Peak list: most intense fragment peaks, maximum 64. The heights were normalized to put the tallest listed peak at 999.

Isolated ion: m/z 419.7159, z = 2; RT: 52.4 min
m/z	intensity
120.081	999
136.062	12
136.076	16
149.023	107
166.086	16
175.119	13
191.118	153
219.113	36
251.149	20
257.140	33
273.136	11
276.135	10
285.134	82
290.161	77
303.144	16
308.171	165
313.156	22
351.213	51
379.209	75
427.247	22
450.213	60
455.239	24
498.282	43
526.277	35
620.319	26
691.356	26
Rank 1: FAGLHFF 0.90
Mods: none; Elemental formula: C44H55N9O8; Calculated monoisotopic mass: 837.4174 Da; Precursor error: -0.1 ppm; Intensity explained: 85%; Source protein: Hydroxyacyl-coenzyme A dehydrogenase, mitochondrial (Hadh, Q61425); Taxon: Mus musculus; Precursor neutral mass: 837.417 Da; Peptide ends: one end was not made by the enzyme; Order not shown by the fragments: none
Assigned peaks:
120.081	999	immonium F
136.062	12	none
136.076	16	none
149.023	107	none
166.086	16	y1
175.119	13	none
191.118	153	a2
219.113	36	b2
251.149	20	int(LH)
257.140	33	int(HF-CO)
273.136	11	none
276.135	10	b3
285.134	82	int(HF)
290.161	77	none
303.144	16	none
308.171	165	int(GLH)
313.156	22	y2
351.213	51	none
379.209	75	int(AGLH)
427.247	22	none
450.213	60	y3
455.239	24	int(GLHF)
498.282	43	a5
526.277	35	b5
620.319	26	y5
691.356	26	y6

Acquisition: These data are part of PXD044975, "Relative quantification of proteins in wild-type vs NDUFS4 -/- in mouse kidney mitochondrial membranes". Organism: Mus musculus. Recorded for this sample: material: kidney mitochondrial membranes; genotype: wild type; health: healthy; time: age 4-5 weeks. Digestion: trypsin. The peptide ions were fragmented by HCD; the mass spectrometer was Q Exactive HF.